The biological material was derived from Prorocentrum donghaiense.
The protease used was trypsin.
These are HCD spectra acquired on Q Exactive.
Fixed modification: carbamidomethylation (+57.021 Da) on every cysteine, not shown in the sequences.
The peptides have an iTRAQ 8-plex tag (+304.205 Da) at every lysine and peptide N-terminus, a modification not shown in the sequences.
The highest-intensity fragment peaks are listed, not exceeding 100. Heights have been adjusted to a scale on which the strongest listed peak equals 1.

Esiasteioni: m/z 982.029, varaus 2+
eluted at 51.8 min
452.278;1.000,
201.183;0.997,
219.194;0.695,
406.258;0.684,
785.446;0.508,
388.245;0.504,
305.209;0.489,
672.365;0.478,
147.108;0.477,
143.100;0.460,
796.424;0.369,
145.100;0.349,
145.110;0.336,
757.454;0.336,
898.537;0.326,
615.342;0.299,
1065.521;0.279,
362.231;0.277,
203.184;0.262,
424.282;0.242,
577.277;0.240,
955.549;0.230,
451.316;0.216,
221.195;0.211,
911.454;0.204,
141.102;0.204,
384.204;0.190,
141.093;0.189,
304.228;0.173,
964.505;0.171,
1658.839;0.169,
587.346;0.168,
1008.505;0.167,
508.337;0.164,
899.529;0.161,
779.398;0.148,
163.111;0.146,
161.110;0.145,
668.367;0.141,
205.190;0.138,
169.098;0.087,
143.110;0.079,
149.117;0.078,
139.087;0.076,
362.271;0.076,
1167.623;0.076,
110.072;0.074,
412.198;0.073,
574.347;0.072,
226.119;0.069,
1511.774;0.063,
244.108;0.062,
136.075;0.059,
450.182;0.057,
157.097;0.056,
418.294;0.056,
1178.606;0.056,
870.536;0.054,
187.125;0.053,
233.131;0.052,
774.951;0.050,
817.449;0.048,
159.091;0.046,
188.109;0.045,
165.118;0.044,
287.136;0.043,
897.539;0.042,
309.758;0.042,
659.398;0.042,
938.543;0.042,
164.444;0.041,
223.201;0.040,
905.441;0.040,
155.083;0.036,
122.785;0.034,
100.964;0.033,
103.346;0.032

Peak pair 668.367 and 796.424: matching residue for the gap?
A residue mass of 128.059, that of glutamine (Q), matches the observed gap of 128.057.

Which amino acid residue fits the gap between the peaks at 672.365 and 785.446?
The difference is 113.081, which corresponds to leucine or isoleucine (L/I), residue mass 113.084.

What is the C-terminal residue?
Lysine, symbol K.

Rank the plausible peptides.
FYGLLGPN[Deamidated]QCGK, probability 0.99

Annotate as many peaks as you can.
b1+ = 452.278, b4+ = 785.446, cleaved tag = 305.209, b3+ = 672.365, y4+ = 796.424, a4+ = 757.454, b5+ = 898.537, b2+ = 615.342, y7+ = 1065.521, a1+ = 424.282, b6+ = 955.549, y1+ = 451.316, y5+ = 911.454, a2+ = 587.346, y6+ = 1008.505, y2+ = 508.337, y4-NH3+ = 779.398, y3+ = 668.367, b8+ = 1167.623, y11+ = 1511.774, imm. Y = 136.075, y8+ = 1178.606, a5+ = 870.536